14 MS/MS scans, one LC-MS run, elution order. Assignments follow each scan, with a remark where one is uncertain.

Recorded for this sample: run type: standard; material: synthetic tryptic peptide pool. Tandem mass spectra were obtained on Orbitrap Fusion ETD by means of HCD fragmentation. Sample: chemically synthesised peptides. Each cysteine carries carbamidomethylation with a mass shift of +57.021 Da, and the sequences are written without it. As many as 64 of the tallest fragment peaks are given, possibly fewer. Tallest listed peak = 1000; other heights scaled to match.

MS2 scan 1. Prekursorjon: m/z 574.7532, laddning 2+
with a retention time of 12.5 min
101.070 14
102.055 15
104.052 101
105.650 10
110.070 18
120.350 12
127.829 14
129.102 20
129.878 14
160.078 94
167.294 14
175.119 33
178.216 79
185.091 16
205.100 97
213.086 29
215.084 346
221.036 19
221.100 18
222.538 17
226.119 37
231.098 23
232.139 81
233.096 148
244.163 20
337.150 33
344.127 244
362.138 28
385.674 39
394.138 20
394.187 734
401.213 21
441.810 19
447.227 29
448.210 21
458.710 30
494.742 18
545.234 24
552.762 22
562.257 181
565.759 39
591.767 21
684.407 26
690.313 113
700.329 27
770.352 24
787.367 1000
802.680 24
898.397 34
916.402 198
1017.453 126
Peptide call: MTEPQN[Deamidated]SQGR (confidence 0.50); MTEPQNSQ[Deamidated]GR (confidence 0.45)
The doubt is over which residue is modified.
Peak assignments for the first candidate: 175.119 y1 | 232.139 y2 | 447.227 y4 | 562.257 y5 | 690.313 y6 | 787.367 y7 | 394.187 y7++ | 916.402 y8 | 458.710 y8++ | 1017.453 y9 | 233.096 b2 | 362.138 b3 | 545.234 y5-NH3 | 337.150 y6-NH3++ | 770.352 y7-NH3 | 385.674 y7-NH3++ | 898.397 y8-H2O | 215.084 b2-H2O | 344.127 b3-H2O | 205.100 a2 | 213.086 TE-H2O internal | 226.119 PQ internal | 231.098 TE internal | 101.070 imm Q | 102.055 imm E | 104.052 imm M

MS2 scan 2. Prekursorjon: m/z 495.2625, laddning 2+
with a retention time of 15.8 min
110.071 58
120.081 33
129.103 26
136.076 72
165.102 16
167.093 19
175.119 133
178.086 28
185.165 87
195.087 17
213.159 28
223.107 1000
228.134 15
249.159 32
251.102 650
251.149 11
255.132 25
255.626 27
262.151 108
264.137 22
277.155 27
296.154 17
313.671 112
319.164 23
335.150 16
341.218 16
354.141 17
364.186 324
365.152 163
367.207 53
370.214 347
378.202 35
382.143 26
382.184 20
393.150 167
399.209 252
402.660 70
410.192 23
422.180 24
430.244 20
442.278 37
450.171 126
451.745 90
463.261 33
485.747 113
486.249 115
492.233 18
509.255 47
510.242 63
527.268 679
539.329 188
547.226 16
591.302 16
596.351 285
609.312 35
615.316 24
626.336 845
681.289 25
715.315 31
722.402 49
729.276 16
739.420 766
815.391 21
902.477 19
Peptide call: SYLVQHSR (confidence 0.99)
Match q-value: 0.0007 | Peptide ends: one end was not made by the enzyme
Peak assignments: 175.119 y1 | 262.151 y2 | 399.209 y3 | 527.268 y4 | 264.137 y4++ | 626.336 y5 | 313.671 y5++ | 739.420 y6 | 370.214 y6++ | 902.477 y7 | 451.745 y7++ | 251.102 b2 | 364.186 b3 | 382.184 y3-NH3 | 509.255 y4-H2O | 510.242 y4-NH3 | 255.132 y4-H2O++ | 255.626 y4-NH3++ | 609.312 y5-NH3 | 223.107 a2 | 185.165 LV-CO internal | 213.159 LV internal | 228.134 VQ internal | 249.159 YL-CO internal | 277.155 YL internal | 341.218 LVQ internal | 110.071 imm H | 136.076 imm Y

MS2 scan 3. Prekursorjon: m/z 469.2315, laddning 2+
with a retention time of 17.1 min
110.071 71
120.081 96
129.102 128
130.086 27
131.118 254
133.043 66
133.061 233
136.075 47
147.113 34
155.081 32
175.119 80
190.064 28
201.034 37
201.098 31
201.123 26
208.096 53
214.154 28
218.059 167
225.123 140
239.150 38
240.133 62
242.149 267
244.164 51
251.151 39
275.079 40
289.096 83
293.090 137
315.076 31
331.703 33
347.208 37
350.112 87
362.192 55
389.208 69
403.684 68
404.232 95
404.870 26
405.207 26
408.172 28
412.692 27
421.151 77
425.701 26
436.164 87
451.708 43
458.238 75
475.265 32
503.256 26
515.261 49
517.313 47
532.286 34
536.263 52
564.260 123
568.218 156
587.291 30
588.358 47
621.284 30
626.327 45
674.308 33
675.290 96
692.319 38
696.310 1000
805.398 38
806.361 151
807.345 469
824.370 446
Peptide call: IQKFAGCGG (confidence 0.99)
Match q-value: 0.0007 | Peptide ends: one end was not made by the enzyme
Peak assignments: 133.061 y2 | 293.090 y3 | 350.112 y4 | 421.151 y5 | 568.218 y6 | 696.310 y7 | 824.370 y8 | 412.692 y8++ | 242.149 b2 | 517.313 b4 | 805.398 b7 | 275.079 y3-H2O | 807.345 y8-NH3 | 225.123 b2-NH3 | 214.154 a2 | 190.064 GC-CO internal | 218.059 GC internal | 289.096 AGC internal | 347.208 KFA internal | 404.232 QKF internal | 436.164 FAGC internal | 475.265 QKFA internal | 120.081 imm F | 133.043 imm C(cam)

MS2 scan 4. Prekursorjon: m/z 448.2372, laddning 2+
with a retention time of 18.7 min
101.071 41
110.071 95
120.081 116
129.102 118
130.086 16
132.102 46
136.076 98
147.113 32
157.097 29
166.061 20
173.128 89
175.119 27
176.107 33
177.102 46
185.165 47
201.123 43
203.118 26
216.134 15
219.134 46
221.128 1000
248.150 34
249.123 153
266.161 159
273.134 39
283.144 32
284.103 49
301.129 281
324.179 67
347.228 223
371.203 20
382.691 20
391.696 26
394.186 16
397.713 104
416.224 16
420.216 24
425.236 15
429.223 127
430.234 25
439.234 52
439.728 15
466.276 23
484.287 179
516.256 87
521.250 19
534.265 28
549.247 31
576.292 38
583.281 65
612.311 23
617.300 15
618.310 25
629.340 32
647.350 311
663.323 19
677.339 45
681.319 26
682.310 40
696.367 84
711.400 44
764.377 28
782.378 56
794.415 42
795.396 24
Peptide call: TFYHKSL (confidence 0.99)
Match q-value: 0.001 | Peptide ends: one end was not made by the enzyme
Peak assignments: 132.102 y1 | 219.134 y2 | 347.228 y3 | 484.287 y4 | 647.350 y5 | 324.179 y5++ | 794.415 y6 | 397.713 y6++ | 249.123 b2 | 549.247 b4 | 677.339 b5 | 764.377 b6 | 382.691 b6++ | 201.123 y2-H2O | 466.276 y4-H2O | 629.340 y5-H2O | 221.128 a2 | 521.250 a4 | 439.234 precursor-H2O++ | 439.728 precursor-NH3++ | 216.134 KS internal | 266.161 HK internal | 273.134 YH-CO internal | 301.129 YH internal | 429.223 YHK internal | 516.256 YHKS internal | 576.292 FYHK internal | 110.071 imm H | 120.081 imm F | 136.076 imm Y | 430.234 YHK internal 13C

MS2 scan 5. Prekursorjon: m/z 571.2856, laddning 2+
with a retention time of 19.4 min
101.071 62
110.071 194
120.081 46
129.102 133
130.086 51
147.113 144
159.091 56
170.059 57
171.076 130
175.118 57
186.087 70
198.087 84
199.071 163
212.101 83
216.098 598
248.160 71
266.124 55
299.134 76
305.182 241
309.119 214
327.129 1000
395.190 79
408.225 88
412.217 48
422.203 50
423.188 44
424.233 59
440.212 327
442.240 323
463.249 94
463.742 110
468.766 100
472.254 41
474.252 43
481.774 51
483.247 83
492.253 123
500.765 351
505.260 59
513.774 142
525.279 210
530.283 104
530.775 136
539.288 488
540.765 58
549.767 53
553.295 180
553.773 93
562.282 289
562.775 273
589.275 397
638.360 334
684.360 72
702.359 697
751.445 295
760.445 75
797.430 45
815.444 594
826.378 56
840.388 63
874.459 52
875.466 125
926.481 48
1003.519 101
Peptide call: [Delta:H(2)C(2)]-DGQLLM[Oxidation]HGTK (confidence 0.80); something unlisted (confidence 0.20)
Peak assignments: 147.113 y1 | 248.160 y2 | 305.182 y3 | 442.240 y4 | 589.275 y5 | 702.359 y6 | 815.444 y7 | 408.225 y7++ | 472.254 y8++ | 500.765 y9++ | 199.071 b2 | 327.129 b3 | 440.212 b4 | 553.295 b5 | 129.102 y1-H2O | 130.086 y1-NH3 | 424.233 y4-H2O | 525.279 y5-CH4SO | 638.360 y6-CH4SO | 751.445 y7-CH4SO | 797.430 y7-H2O | 926.481 y8-NH3 | 463.249 y8-H2O++ | 463.742 y8-NH3++ | 468.766 y9-CH4SO++ | 492.253 y9-NH3++ | 309.119 b3-H2O | 422.203 b4-H2O | 423.188 b4-NH3 | 171.076 a2 | 299.134 a3 | 412.217 a4 | 539.288 precursor-CH4SO++ | 562.282 precursor-H2O++ | 562.775 precursor-NH3++ | 186.087 GQ internal | 101.071 imm Q | 110.071 imm H

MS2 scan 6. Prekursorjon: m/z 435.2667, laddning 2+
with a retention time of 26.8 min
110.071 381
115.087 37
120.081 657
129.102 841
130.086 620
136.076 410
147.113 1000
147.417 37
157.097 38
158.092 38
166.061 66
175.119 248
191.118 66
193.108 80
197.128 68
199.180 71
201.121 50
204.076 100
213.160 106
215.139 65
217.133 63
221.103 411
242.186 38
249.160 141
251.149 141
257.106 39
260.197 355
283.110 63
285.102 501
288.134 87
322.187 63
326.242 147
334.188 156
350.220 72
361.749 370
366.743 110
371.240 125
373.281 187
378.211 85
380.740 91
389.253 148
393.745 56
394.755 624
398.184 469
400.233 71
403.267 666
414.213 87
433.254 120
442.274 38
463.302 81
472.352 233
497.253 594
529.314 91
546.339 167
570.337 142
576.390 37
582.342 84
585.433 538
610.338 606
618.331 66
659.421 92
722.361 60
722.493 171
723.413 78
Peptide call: M[Oxidation]HLVLLK (confidence 0.99)
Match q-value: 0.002 | Peptide ends: one end was not made by the enzyme
Peak assignments: 147.113 y1 | 260.197 y2 | 373.281 y3 | 472.352 y4 | 585.433 y5 | 722.493 y6 | 361.749 y6++ | 285.102 b2 | 398.184 b3 | 497.253 b4 | 610.338 b5 | 129.102 y1-H2O | 130.086 y1-NH3 | 242.186 y2-H2O | 221.103 b2-CH4SO | 334.188 b3-CH4SO | 433.254 b4-CH4SO | 546.339 b5-CH4SO | 659.421 b6-CH4SO | 257.106 a2 | 582.342 a5 | 403.267 precursor-CH4SO++ | 213.160 LV internal | 251.149 HL internal | 326.242 LVL internal | 350.220 HLV internal | 463.302 HLVL internal | 110.071 imm H

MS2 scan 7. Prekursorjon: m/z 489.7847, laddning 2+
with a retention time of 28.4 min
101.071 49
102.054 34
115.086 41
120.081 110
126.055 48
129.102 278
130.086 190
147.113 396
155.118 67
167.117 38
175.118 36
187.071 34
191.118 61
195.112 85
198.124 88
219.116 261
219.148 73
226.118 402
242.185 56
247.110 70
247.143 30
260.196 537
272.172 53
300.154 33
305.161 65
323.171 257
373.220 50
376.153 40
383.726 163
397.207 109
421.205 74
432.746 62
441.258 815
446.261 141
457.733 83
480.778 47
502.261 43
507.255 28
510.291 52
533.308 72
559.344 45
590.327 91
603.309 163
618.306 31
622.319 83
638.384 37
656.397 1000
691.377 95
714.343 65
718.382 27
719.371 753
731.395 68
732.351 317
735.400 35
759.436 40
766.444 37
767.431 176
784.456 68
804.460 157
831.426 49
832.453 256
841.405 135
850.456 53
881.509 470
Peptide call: PPQPLGELK (confidence 0.99)
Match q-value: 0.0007 | Peptide ends: one end was not made by the enzyme
Peak assignments: 147.113 y1 | 260.196 y2 | 446.261 y4 | 559.344 y5 | 656.397 y6 | 784.456 y7 | 881.509 y8 | 441.258 y8++ | 195.112 b2 | 323.171 b3 | 533.308 b5 | 590.327 b6 | 719.371 b7 | 832.453 b8 | 129.102 y1-H2O | 130.086 y1-NH3 | 242.185 y2-H2O | 638.384 y6-H2O | 766.444 y7-H2O | 767.431 y7-NH3 | 383.726 y7-H2O++ | 432.746 y8-NH3++ | 305.161 b3-H2O | 167.117 a2 | 691.377 a7 | 804.460 a8 | 480.778 precursor-H2O++ | 187.071 GE internal | 198.124 PQ-CO internal | 226.118 PQ internal | 300.154 LGE internal | 397.207 PLGE internal | 510.291 PLGEL internal | 622.319 PQPLGE internal | 101.071 imm Q | 102.054 imm E

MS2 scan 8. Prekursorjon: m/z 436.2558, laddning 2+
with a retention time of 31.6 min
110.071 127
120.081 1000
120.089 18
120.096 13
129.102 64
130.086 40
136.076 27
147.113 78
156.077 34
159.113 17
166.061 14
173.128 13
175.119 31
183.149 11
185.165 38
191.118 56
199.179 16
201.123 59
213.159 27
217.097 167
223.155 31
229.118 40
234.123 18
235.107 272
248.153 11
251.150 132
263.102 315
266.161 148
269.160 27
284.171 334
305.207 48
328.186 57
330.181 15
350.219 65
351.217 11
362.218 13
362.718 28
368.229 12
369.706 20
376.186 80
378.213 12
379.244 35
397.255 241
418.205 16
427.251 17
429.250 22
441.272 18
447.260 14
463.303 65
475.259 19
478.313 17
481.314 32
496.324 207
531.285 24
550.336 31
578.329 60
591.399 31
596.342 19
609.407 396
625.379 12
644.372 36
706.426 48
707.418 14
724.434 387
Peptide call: FDLVLHK (confidence 0.99)
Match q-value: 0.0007 | Peptide ends: one end was not made by the enzyme
Peak assignments: 147.113 y1 | 284.171 y2 | 397.255 y3 | 496.324 y4 | 609.407 y5 | 305.207 y5++ | 724.434 y6 | 362.718 y6++ | 263.102 b2 | 376.186 b3 | 475.259 b4 | 129.102 y1-H2O | 130.086 y1-NH3 | 266.161 y2-H2O | 379.244 y3-H2O | 478.313 y4-H2O | 706.426 y6-H2O | 235.107 a2 | 447.260 a4 | 427.251 precursor-H2O++ | 185.165 LV-CO internal | 201.123 DL-CO internal | 213.159 LV internal | 223.155 LH-CO internal | 229.118 DL internal | 251.150 LH internal | 328.186 DLV internal | 350.219 VLH internal | 441.272 DLVL internal | 463.303 LVLH internal | 110.071 imm H | 120.081 imm F | 351.217 VLH internal 13C | 707.418 y6-H2O 13C

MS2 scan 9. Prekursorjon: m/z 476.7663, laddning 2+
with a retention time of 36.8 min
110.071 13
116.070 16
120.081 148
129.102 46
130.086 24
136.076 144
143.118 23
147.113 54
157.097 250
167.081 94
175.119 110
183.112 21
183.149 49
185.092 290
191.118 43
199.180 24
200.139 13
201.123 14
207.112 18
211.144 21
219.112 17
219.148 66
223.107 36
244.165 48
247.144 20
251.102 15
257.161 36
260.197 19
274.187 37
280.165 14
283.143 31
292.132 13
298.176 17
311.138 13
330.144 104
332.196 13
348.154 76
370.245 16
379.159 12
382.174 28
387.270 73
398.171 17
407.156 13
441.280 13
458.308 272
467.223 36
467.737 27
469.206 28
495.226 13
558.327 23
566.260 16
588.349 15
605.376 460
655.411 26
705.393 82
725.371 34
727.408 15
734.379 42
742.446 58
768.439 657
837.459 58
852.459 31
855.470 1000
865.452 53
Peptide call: PSYFAIVR (confidence 0.99)
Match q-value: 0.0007 | Peptide ends: one end was not made by the enzyme
Peak assignments: 175.119 y1 | 274.187 y2 | 387.270 y3 | 458.308 y4 | 605.376 y5 | 768.439 y6 | 855.470 y7 | 185.092 b2 | 348.154 b3 | 495.226 b4 | 566.260 b5 | 257.161 y2-NH3 | 370.245 y3-NH3 | 441.280 y4-NH3 | 588.349 y5-NH3 | 837.459 y7-H2O | 167.081 b2-H2O | 330.144 b3-H2O | 157.097 a2 | 467.223 a4 | 191.118 FA-CO internal | 219.112 FA internal | 223.107 SY-CO internal | 251.102 SY internal | 283.143 YF-CO internal | 311.138 YF internal | 332.196 FAI internal | 382.174 YFA internal | 398.171 SYF internal | 469.206 SYFA internal | 120.081 imm F | 136.076 imm Y

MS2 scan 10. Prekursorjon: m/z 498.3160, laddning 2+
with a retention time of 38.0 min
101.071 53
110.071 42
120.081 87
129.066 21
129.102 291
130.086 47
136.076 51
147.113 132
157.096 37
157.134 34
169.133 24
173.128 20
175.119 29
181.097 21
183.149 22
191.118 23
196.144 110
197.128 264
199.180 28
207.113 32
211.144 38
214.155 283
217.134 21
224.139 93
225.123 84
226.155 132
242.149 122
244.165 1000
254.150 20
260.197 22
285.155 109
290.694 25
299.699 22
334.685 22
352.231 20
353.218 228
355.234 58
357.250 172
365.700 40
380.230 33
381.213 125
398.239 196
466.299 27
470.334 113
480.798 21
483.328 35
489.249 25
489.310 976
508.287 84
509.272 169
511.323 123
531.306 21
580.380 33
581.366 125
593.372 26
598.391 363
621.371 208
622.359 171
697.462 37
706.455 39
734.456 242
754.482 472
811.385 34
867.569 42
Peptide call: QLGVQLLPK (confidence 0.99)
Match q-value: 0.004 | Peptide ends: one end was not made by the enzyme
Peak assignments: 147.113 y1 | 244.165 y2 | 357.250 y3 | 470.334 y4 | 598.391 y5 | 299.699 y5++ | 697.462 y6 | 754.482 y7 | 867.569 y8 | 242.149 b2 | 398.239 b4 | 129.102 y1-H2O | 130.086 y1-NH3 | 226.155 y2-H2O | 581.366 y5-NH3 | 224.139 b2-H2O | 225.123 b2-NH3 | 380.230 b4-H2O | 381.213 b4-NH3 | 508.287 b5-H2O | 509.272 b5-NH3 | 621.371 b6-H2O | 622.359 b6-NH3 | 734.456 b7-H2O | 101.071 a1 | 214.155 a2 | 489.310 precursor-H2O++ | 157.096 GV internal | 183.149 LP-CO internal | 211.144 LP internal | 285.155 GVQ internal | 355.234 QLL internal

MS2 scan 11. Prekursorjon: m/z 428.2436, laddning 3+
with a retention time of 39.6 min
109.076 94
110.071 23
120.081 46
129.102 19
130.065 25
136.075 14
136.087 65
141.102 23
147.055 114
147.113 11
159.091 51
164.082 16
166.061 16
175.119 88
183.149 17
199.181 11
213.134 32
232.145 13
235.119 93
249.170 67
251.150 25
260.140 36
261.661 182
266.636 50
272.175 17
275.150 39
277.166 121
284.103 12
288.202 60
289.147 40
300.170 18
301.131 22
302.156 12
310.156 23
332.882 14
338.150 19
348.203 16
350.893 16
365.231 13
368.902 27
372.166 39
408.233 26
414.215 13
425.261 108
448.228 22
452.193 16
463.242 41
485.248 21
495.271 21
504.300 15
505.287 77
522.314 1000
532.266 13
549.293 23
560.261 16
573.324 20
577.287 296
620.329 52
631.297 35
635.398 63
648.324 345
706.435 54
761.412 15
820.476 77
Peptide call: [Delta:H(2)C(2)]-HIWNALPHLR (confidence 0.85); something unlisted (confidence 0.15)
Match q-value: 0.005
Peak assignments: 175.119 y1 | 288.202 y2 | 425.261 y3 | 213.134 y3++ | 522.314 y4 | 261.661 y4++ | 635.398 y5 | 706.435 y6 | 820.476 y7 | 164.082 b1 | 277.166 b2 | 463.242 b3 | 577.287 b4 | 289.147 b4++ | 648.324 b5 | 761.412 b6 | 408.233 y3-NH3 | 504.300 y4-H2O | 505.287 y4-NH3 | 495.271 y8-NH3++ | 560.261 b4-NH3 | 631.297 b5-NH3 | 136.087 a1 | 249.170 a2 | 549.293 a4 | 620.329 a5 | 235.119 PH internal | 251.150 HL internal | 272.175 IW-CO internal | 300.170 IW internal | 301.131 WN internal | 348.203 LPH internal | 372.166 WNA internal | 414.215 IWN internal | 485.248 IWNA internal | 110.071 imm H | 159.091 imm W

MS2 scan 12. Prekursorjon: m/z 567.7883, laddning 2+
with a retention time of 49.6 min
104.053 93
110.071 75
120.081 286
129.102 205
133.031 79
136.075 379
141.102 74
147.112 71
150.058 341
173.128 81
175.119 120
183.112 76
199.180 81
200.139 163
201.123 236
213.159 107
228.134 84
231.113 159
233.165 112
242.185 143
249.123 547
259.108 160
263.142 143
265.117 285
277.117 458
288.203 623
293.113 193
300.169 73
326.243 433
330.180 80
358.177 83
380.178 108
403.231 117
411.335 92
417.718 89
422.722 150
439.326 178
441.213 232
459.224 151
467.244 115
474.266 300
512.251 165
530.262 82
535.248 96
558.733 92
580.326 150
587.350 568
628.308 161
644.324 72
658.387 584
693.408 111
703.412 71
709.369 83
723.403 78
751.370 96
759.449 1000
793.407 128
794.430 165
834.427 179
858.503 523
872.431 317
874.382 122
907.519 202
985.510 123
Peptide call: YEVVHMLLM (confidence 0.95)
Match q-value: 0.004 | Peptide ends: one end was not made by the enzyme
Peak assignments: 150.058 y1 | 263.142 y2 | 644.324 y5 | 293.113 b2 | 628.308 b5 | 380.178 b6++ | 872.431 b7 | 985.510 b8 | 265.117 a2 | 104.053 imm M | 110.071 imm H | 136.075 imm Y

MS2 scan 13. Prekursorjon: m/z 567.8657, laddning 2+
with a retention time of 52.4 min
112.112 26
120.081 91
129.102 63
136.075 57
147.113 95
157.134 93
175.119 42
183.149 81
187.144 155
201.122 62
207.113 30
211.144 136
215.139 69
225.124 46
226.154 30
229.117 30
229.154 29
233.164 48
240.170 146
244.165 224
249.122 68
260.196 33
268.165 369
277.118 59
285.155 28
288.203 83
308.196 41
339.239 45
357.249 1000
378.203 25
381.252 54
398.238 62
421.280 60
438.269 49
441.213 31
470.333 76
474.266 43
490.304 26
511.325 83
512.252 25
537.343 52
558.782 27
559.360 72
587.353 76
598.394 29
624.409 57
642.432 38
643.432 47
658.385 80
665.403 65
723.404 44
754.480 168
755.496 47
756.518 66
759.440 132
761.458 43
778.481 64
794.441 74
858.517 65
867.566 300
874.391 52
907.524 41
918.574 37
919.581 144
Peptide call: [Delta:H(2)C(2)]-LQLGVQLLPK (confidence 0.85); something unlisted (confidence 0.15)
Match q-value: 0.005
Peak assignments: 147.113 y1 | 244.165 y2 | 357.249 y3 | 470.333 y4 | 598.394 y5 | 754.480 y7 | 867.566 y8 | 268.165 b2 | 381.252 b3 | 438.269 b4 | 537.343 b5 | 665.403 b6 | 778.481 b7 | 129.102 y1-H2O | 226.154 y2-H2O | 339.239 y3-H2O | 761.458 b7-NH3 | 112.112 a1 | 240.170 a2 | 183.149 LP-CO internal | 211.144 LP internal | 285.155 GVQ internal | 398.238 QLGV internal | 755.496 y7 13C

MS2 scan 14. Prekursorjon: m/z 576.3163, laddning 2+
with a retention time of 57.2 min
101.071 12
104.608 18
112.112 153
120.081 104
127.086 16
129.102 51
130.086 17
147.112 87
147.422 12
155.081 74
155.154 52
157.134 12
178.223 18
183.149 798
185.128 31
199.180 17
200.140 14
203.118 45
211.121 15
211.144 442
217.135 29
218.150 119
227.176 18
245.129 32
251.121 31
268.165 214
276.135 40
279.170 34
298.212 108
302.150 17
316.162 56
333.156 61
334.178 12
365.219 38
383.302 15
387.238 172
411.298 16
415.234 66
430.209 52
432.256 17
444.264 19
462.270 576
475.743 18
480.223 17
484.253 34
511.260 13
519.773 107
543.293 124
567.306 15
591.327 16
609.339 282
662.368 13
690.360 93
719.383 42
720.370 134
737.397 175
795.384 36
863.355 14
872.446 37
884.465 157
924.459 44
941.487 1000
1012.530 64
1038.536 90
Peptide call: [Delta:H(2)C(2)]-LAGFQFPFAK (confidence 0.75); something unlisted (confidence 0.25)
Peak assignments: 147.112 y1 | 218.150 y2 | 365.219 y3 | 462.270 y4 | 609.339 y5 | 737.397 y6 | 884.465 y7 | 941.487 y8 | 1012.530 y9 | 211.144 b2 | 268.165 b3 | 415.234 b4 | 543.293 b5 | 690.360 b6 | 129.102 y1-H2O | 130.086 y1-NH3 | 200.140 y2-H2O | 444.264 y4-H2O | 720.370 y6-NH3 | 924.459 y8-NH3 | 112.112 a1 | 183.149 a2 | 387.238 a4 | 662.368 a6 | 567.306 precursor-H2O++ | 217.135 FP-CO internal | 245.129 FP internal | 276.135 FQ internal | 316.162 PFA internal | 333.156 GFQ internal | 480.223 GFQF internal | 101.071 imm Q | 120.081 imm F